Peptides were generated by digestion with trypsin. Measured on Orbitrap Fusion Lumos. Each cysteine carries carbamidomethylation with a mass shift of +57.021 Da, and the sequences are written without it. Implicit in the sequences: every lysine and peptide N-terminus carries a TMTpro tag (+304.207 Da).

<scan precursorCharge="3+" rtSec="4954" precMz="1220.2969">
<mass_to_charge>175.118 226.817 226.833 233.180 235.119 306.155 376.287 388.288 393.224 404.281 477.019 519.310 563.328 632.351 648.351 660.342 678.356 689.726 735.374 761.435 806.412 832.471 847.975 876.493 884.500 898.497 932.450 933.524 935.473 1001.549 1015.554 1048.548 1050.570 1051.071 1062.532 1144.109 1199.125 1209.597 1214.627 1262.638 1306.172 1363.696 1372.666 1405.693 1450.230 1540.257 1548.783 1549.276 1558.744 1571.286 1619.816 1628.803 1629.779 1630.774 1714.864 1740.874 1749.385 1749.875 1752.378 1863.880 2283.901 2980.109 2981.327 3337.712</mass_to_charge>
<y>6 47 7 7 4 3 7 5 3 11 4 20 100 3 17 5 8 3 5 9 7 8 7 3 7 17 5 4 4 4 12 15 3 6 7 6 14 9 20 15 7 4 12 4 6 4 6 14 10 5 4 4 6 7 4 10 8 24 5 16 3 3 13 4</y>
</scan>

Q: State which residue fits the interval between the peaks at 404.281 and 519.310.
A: The spacing comes out at 115.029. That corresponds to aspartate (D), residue mass 115.027.

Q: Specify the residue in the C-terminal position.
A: R, arginine.

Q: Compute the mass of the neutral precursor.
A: 3657.869 Da [(m/z − 1.00728) × 3].

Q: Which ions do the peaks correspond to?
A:
- 175.118: y1
- 393.224: y3
- 563.328: y5
- 678.356: y6
- 735.374: y7
- 806.412: y8
- 1062.532: y10
- 1209.597: y11
- 1372.666: y12
- 1558.744: y13
- 1629.779: y14
- 1863.880: y16
- 932.450: y16²⁺
- 1199.125: y18²⁺
- 1306.172: y20²⁺
- 1363.696: y21²⁺
- 404.281: b1
- 519.310: b2
- 648.351: b3
- 761.435: b4
- 832.471: b5
- 933.524: b6
- 1048.548: b7
- 1262.638: b9
- 847.975: b10²⁺
- 898.497: b11²⁺
- 1015.554: b13²⁺
- 1051.071: b14²⁺
- 1144.109: b15²⁺
- 1548.783: b22²⁺
- 1405.693: y22-NH3²⁺
- 1540.257: b22-NH3²⁺
- 376.287: a1
- 1214.627: parent-NH3³⁺
- 235.119: int. PH
- 306.155: int. PHA
- 1549.276: b22²⁺ iso1
- 1630.774: y14 iso1

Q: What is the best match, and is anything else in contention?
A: VDEIATDVDKTPHAWYFQQAGN(+0.98)GIFAR (99%)

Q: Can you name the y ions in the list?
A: y1, y3, y5, y6, y7, y8, y10, y11, y12, y13, y14, y16, y18, y20 and y21.

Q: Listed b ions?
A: b1, b2, b3, b4, b5, b6, b7, b9, b10, b11, b13, b14, b15 and b22.

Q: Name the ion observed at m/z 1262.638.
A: m/z 1262.638 = b9; the first 9 residues (VDEIATDVD), charge 1+.

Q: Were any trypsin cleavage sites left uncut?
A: 1: after K10.